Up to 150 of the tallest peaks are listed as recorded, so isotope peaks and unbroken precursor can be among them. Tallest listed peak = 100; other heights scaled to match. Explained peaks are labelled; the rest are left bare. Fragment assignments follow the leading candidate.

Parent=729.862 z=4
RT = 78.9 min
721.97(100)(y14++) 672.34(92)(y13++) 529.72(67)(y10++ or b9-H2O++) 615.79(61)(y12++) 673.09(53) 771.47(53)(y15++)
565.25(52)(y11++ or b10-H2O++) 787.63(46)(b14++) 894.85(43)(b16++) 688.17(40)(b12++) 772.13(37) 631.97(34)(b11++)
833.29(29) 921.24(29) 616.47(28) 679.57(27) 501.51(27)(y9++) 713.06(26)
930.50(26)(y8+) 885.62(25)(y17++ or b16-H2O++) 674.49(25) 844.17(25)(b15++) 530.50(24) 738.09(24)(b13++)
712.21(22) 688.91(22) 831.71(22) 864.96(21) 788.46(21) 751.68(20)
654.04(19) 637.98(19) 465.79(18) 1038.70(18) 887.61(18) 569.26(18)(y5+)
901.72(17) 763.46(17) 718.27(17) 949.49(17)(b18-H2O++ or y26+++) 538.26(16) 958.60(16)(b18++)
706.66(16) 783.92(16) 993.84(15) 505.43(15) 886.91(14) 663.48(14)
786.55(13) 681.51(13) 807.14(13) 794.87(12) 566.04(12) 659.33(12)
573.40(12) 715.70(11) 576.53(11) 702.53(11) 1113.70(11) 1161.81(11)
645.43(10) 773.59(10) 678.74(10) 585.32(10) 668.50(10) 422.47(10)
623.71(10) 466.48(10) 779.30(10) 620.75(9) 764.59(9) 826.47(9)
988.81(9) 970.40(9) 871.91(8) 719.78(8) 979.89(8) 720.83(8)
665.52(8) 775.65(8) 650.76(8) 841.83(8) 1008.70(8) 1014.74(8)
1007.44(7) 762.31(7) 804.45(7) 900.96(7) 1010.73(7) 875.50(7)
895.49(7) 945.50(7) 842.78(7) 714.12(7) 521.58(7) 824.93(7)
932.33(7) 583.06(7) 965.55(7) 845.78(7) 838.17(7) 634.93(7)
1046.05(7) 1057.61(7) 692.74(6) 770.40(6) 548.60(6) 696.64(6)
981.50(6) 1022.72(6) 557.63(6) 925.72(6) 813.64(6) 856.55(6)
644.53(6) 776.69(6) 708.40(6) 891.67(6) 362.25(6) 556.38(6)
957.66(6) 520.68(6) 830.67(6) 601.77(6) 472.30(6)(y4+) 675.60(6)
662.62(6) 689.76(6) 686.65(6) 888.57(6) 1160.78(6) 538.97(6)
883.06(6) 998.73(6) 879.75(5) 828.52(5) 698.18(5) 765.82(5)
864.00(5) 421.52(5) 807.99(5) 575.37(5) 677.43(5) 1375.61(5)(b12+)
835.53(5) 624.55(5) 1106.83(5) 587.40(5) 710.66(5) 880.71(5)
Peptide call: AGEYEDC[Carbamidomethyl]K[Label:13C(6)15N(2)]DADLVVITAGAPQK[Label:13C(6)15N(2)]PGETR[Label:13C(6)15N(4)]
Confidence: 99%
Not ruled out: none
Chemical formula: C104[13C]18H196N26[15N]8O45S
Matched intensity: 36%
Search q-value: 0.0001
Source protein: L-lactate dehydrogenase 2 (ldh2, A6QK89)
Residues whose order the peaks leave open: A1-D11, A17-G18, P20-K22, G24-R27

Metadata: The analysed material came from Staphylococcus aureus subsp. aureus str. Newman. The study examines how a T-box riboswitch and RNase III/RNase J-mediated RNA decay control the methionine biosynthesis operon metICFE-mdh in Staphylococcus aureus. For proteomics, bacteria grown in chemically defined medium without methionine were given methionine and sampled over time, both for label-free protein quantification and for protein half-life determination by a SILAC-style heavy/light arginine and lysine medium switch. Digest: trypsin. Fragment ions were generated by CID. Fragments were measured at unit resolution, so match them within 0.5 m/z.